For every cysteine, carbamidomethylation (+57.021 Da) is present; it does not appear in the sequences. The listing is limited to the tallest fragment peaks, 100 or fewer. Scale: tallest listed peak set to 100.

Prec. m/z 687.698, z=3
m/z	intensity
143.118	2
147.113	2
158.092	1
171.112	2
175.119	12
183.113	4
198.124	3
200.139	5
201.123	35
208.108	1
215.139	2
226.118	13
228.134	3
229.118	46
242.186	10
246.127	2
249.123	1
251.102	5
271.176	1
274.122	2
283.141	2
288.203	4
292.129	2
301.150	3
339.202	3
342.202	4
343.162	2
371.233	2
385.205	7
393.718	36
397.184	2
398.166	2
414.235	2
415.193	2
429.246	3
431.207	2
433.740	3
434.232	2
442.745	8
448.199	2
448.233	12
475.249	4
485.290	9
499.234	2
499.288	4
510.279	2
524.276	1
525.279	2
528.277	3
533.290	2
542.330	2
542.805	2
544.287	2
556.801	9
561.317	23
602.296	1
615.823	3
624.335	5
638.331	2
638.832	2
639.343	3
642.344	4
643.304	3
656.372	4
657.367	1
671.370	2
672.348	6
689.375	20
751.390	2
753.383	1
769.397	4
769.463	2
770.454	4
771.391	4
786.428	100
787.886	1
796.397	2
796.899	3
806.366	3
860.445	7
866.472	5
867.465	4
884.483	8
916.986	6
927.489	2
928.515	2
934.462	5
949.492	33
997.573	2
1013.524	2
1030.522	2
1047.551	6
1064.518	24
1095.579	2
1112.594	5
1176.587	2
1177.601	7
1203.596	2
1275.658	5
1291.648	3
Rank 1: VELKGDKNIDYPQLCIR 99%
Mods: only the fixed ones
Elemental formula: C90H149N25O28S
Backbone bonds with an ion: 14 of 16
Order not shown by the fragments: V1-E2, G5-D6
Labelled peaks:
175.119 → y1
288.203 → y2
448.233 → y3
561.317 → y4
689.375 → y5
786.428 → y6
393.718 → y6^2+
949.492 → y7
475.249 → y7^2+
1064.518 → y8
1177.601 → y9
1291.648 → y10
796.397 → y13^2+
860.445 → y14^2+
916.986 → y15^2+
229.118 → b2
342.202 → b3
642.344 → b6
884.483 → b8
442.745 → b8^2+
997.573 → b9
499.288 → b9^2+
1112.594 → b10
556.801 → b10^2+
1275.658 → b11
638.331 → b11^2+
158.092 → y1-NH3
271.176 → y2-NH3
431.207 → y3-NH3
544.287 → y4-NH3
672.348 → y5-NH3
769.397 → y6-NH3
385.205 → y6-NH3^2+
787.886 → y13-NH3^2+
624.335 → b6-H2O
866.472 → b8-H2O
867.465 → b8-NH3
433.740 → b8-H2O^2+
434.232 → b8-NH3^2+
201.123 → a2
198.124 → int PQ-CO
200.139 → int NI-CO
226.118 → int PQ
228.134 → int NI
242.186 → int LK
246.127 → int LC-CO
274.122 → int LC
301.150 → int KGD
339.202 → int PQL
343.162 → int NID
414.235 → int LKGD
415.193 → int GDKN
429.246 → int KGDK
499.234 → int PQLC
638.832 → b11^2+ isotope
796.899 → y13^2+ isotope

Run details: Sample species: Aliivibrio salmonicida LFI1238. Experimental condition: strain: LFI1238; medium: minimal medium with 1% beta-chitin as sole carbon source; time: mid-exponential phase. Protein digestion was performed with trypsin. Instrument used: Q Exactive. Fragmentation used: HCD.